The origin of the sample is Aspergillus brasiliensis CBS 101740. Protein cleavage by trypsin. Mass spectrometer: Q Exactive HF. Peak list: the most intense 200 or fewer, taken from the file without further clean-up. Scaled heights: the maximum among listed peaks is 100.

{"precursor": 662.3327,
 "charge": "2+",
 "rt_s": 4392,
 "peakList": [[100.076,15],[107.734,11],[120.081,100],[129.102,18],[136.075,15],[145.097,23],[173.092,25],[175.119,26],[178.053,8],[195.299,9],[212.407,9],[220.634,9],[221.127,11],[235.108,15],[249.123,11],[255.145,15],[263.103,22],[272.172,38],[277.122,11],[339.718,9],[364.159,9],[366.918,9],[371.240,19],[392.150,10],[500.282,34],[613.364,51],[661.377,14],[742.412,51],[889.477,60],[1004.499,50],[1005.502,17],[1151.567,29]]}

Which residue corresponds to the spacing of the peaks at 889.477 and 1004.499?
Gap: 115.022 | Match: aspartate (D) | Residue mass: 115.027

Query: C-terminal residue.
That is arginine (R).

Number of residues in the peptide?
The peptide has 11 residues.

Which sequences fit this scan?
1. ATFDFEIEVPR 0.99

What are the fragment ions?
[(175.119, "y1"), (272.172, "y2"), (371.240, "y3"), (500.282, "y4"), (613.364, "y5"), (742.412, "y6"), (889.477, "y7"), (1004.499, "y8"), (1151.567, "y9"), (173.092, "b2"), (255.145, "y2-NH3"), (145.097, "a2"), (221.127, "int TF-CO"), (235.108, "int FD-CO"), (249.123, "int TF"), (263.103, "int FD"), (120.081, "imm(F)"), (1005.502, "y8 iso1")]

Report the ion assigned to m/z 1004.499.
m/z 1004.499 is due to y8, that is, the last 8 residues (DFEIEVPR), charge 1+.

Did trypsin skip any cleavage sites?
None were missed.

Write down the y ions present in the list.
y1, y2, y3, y4, y5, y6, y7, y8 and y9.